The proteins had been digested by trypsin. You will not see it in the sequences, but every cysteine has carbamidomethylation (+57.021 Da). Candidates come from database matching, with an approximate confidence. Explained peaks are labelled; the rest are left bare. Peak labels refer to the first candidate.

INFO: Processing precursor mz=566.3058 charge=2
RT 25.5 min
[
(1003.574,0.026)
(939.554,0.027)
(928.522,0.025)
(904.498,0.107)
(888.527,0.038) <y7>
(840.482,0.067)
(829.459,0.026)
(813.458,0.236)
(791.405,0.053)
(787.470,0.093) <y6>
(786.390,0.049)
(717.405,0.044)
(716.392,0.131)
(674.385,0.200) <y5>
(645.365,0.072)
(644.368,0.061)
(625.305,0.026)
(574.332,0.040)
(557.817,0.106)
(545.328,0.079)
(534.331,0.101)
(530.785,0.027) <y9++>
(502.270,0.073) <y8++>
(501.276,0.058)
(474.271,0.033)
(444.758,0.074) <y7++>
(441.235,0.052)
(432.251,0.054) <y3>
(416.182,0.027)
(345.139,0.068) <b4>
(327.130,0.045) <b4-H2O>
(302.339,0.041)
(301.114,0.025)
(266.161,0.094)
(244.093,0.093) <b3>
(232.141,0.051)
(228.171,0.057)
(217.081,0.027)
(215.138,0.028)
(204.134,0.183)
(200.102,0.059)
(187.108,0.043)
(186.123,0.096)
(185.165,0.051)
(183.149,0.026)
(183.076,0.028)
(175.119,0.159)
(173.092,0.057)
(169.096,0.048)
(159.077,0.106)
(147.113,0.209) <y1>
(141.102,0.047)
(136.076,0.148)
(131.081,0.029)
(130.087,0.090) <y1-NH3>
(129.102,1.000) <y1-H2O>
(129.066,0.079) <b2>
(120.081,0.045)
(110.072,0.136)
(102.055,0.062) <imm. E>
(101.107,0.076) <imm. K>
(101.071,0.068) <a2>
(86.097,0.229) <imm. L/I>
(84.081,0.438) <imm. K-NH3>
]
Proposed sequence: AGDTIEIREK
Estimated probability: 99%
Modifications: none
Formula: C47H82N14O18
Error: +3.4 ppm
Explained intensity: 50%
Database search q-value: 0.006